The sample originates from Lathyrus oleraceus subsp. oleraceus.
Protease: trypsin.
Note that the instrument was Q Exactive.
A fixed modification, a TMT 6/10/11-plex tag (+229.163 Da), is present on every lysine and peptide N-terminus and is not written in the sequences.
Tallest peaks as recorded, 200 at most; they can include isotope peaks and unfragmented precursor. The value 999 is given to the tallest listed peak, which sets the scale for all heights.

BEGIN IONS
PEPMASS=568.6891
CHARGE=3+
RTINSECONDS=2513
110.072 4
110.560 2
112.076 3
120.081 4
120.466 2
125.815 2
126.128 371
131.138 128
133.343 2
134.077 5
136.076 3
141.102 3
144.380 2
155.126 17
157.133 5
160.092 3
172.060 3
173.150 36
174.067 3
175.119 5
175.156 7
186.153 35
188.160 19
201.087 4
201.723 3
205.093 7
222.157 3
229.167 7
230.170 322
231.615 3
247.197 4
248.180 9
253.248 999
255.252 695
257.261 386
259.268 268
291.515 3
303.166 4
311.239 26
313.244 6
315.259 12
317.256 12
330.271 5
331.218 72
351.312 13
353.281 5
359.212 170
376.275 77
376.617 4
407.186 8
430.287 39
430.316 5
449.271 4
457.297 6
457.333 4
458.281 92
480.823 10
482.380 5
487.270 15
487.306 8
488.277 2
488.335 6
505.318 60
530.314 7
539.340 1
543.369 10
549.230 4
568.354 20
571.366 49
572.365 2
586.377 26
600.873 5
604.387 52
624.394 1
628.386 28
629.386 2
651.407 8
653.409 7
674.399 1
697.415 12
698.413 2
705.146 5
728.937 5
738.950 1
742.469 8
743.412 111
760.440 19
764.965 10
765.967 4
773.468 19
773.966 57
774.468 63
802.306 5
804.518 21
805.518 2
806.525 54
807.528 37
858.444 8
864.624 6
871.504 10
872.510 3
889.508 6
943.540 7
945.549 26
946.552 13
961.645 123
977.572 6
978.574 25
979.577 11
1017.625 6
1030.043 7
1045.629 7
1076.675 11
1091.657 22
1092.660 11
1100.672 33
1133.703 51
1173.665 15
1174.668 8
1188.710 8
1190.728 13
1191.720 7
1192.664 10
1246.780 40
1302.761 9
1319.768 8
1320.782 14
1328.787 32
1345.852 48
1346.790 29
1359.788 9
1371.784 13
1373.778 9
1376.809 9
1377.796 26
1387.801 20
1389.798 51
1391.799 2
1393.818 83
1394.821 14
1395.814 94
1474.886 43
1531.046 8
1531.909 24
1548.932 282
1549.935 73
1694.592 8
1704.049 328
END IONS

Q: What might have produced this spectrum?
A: EVLGDKVEK, probability 0.99

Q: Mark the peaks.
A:
126.128: reporter
1704.049: precursor
230.170: cleaved tag
359.212: b1
131.138: reporter
961.645: y4
743.412: b5
458.281: b2
376.275: y1
331.218: a1
505.318: y2
604.387: y3
1133.703: y6
571.366: b3
1345.852: y8
1246.780: y7
430.287: a2
1100.672: b6
1328.787: b8
628.386: b4
586.377: y3-H2O
1076.675: y5
543.369: a3
487.306: y2-H2O
530.314: internal GDK
629.386: internal GDKV
572.365: internal DKV